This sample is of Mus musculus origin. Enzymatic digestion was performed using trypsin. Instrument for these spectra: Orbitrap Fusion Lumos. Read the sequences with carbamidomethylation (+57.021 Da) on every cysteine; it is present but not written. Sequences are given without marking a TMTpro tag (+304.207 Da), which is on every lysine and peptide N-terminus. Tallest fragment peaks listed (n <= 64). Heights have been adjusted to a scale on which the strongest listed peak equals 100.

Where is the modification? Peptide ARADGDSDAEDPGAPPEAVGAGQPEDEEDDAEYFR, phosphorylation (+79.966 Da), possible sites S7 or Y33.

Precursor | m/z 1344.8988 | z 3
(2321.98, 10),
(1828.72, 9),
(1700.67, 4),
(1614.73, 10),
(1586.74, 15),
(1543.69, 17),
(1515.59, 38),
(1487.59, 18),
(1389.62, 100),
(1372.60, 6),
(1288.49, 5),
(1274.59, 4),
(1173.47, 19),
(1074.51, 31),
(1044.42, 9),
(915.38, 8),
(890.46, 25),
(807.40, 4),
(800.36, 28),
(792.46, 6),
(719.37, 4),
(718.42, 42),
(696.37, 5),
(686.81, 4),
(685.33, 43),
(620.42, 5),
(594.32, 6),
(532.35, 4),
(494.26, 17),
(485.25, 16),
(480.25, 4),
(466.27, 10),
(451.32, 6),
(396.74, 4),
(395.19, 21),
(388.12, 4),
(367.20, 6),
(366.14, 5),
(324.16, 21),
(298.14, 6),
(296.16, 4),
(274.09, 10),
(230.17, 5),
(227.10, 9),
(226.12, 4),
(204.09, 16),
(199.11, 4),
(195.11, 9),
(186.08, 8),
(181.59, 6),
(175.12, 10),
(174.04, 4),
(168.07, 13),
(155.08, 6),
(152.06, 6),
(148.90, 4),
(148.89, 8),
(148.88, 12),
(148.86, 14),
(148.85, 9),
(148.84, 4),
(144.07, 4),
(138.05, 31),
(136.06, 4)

Modified at S7: ARADGDS[Phospho]DAEDPGAPPEAVGAGQPEDEEDDAEYFR. The signal assigned to y5 at 685.33, y6 at 800.36 and y9 at 1173.47 is compatible with S7 and not with Y33.

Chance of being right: 0.99
Assigned peaks:
155.08 → int(PG)
175.12 → y1
195.11 → int(PP)
199.11 → int(PE-28)
226.12 → int(QP)
227.10 → int(PE)
298.14 → int(PEA)
324.16 → int(PPE)
395.19 → int(APPE)
480.25 → b7-98^2
485.25 → y3
494.26 → int(PPEAV)
532.35 → b2
685.33 → y5
718.42 → b4
800.36 → y6
890.46 → b6
915.38 → y7
1044.42 → y8
1074.51 → b8-98
1173.47 → y9
1274.59 → b10-98
1288.49 → y10
1389.62 → b11-98
1487.59 → b11
1543.69 → b13-98
1614.73 → b14-98